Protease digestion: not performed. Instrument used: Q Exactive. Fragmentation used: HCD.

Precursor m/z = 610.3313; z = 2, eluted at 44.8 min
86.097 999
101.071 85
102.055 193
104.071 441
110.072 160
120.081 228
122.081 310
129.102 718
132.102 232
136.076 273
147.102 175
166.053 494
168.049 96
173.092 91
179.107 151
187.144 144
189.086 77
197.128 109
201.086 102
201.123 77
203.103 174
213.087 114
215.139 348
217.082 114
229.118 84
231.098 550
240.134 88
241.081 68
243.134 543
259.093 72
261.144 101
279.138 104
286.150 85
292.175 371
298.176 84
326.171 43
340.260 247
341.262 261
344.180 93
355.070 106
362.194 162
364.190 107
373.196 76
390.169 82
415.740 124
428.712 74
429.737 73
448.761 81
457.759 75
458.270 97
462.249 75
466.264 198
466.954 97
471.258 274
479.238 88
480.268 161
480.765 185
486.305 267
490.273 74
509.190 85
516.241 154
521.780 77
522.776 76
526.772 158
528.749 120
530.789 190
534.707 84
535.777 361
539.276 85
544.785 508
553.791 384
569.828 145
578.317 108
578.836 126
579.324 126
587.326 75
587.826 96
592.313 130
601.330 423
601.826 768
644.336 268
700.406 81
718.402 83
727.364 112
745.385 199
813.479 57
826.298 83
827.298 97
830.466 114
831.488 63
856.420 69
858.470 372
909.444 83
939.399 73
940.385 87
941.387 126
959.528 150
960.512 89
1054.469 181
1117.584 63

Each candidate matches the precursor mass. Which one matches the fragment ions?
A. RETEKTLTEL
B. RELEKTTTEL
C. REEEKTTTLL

It is A, RETEKTLTEL.

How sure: near certain, 99%
Peaks accounted for: 86.10 L/I immonium | 102.06 E immonium | 132.10 y1 | 243.13 y2-H2O | 261.14 y2 | 286.15 b2 | 344.18 y3-H2O | 362.19 y3 | 364.19 b6-H2O++ | 373.20 b6++ | 429.74 b7++ | 471.26 b8-H2O++ | 516.24 b4 | 535.78 b9-H2O++ | 544.79 b9++ | 601.33 precursor-H2O++ | 644.34 b5 | 745.39 b6 | 858.47 b7